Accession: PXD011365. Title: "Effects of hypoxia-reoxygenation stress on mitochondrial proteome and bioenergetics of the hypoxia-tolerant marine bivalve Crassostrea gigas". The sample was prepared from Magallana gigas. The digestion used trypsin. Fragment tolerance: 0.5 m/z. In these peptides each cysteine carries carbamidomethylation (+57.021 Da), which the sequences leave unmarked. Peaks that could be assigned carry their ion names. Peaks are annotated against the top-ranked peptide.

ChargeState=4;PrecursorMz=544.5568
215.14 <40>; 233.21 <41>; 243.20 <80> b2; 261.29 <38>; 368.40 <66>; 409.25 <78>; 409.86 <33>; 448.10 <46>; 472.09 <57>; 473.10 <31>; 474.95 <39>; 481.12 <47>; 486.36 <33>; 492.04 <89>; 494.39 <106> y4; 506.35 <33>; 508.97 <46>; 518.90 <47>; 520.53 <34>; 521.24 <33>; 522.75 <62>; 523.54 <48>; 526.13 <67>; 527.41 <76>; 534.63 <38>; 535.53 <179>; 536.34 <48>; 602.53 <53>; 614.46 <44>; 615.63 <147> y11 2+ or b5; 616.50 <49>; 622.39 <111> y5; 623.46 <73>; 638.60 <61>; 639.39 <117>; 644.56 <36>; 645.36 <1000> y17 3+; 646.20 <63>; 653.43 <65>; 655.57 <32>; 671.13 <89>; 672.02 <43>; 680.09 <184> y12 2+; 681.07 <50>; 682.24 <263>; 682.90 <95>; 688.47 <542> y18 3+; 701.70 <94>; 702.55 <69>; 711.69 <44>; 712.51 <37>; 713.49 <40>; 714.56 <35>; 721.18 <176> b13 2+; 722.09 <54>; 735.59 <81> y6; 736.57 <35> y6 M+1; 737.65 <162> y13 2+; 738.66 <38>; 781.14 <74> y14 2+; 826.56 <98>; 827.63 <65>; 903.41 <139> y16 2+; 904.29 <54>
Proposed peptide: LEKPFSN[Deamidated]EGKPLVIQFTVK
Reliability: fairly high, 90%
Theoretical neutral mass: 2174.1987 Da
Intensity explained: 48%
Cleavages seen: 9 of 18
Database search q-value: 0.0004
Measured neutral mass: 2174.198 Da
Order not shown by the fragments: P4-F5, E8-V13, F16-K19